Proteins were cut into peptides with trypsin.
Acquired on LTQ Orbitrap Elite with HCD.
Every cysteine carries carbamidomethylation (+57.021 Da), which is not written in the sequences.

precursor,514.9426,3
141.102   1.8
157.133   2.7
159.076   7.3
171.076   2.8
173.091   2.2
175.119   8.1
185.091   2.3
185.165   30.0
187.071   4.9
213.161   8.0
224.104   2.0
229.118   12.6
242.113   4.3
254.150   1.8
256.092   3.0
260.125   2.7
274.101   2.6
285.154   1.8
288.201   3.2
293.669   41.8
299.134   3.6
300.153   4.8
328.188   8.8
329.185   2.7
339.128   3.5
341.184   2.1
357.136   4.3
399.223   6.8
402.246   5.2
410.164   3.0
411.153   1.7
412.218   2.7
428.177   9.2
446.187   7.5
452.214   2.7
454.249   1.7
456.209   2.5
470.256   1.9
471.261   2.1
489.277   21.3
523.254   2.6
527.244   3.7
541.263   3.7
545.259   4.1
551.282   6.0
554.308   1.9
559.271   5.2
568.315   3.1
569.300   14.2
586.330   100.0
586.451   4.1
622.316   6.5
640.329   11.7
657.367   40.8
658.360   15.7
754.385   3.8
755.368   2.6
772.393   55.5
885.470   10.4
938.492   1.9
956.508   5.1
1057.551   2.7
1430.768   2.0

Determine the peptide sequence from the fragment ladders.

The precursor's neutral mass is 1541.806 Da, given m/z 514.9426 and charge 3+.

Beginning at water plus a proton (19.018), read the y ions from the C-terminus:
y1 175.119: +156.101 = R
y2 288.201: +113.082 = L/I
y3 402.246: +114.045 = N
y4 489.277: +87.031 = S
y5 586.330: +97.053 = P
y6 657.367: +71.037 = A
y7 772.393: +115.026 = D
y8 885.470: +113.077 = L/I
y9 956.508: +71.038 = A
y10 1057.551: +101.043 = T
Step from the final y ion to the whole peptide (MH+): 485.26 = a stretch of undetermined residues

b fragments, read from the N-terminus, starting with one proton (1.007):
b2 213.161: +212.154 = perhaps L/I + V (order unknown)
b3 328.188: +115.027 = D
b4 399.223: +71.035 = A

b 399.223 plus y 1057.551 differs from the neutral mass plus two protons by 87.05 = S

What the steps support is (212.154 Da)DASTALDAPSNLR; they leave the rest open. I and L are not distinguished.

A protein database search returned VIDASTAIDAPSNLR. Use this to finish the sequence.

VI accounts for the 212.154 gap (calc. 212.152).
Total: 1541.805 Da calculated, 1541.806 Da from the precursor.

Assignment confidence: confident, 99%
Explained peaks: 586.330 y(5) | 772.393 y(7) | 293.669 y(5)++ | 657.367 y(6) | 185.165 a(2) | 489.277 y(4) | 569.300 b(6)-H2O | 229.118 int. ID | 640.329 b(7)-H2O | 885.470 y(8) | 328.188 b(3) | 175.119 y(1) | 213.161 b(2) | 159.076 int. AS | 399.223 b(4) | 402.246 y(3) | 956.508 y(9) | 187.071 int. DA | 300.153 int. IDA | 242.113 int. AST-H2O | 754.385 y(7)-H2O | 299.134 int. PSN | 288.201 y(2) | 568.315 y(5)-H2O | 256.092 int. DAS-H2O | 329.185 y(6)++ | 412.218 int. PSNL | 1057.551 y(10) | 260.125 int. AST | 274.101 int. DAS | 755.368 y(7)-NH3 | 185.091 int. PS | 173.091 int. TA | 471.261 y(4)-H2O | 470.256 y(9)-NH3++ | 938.492 y(9)-H2O | 285.154 y(5)-NH3++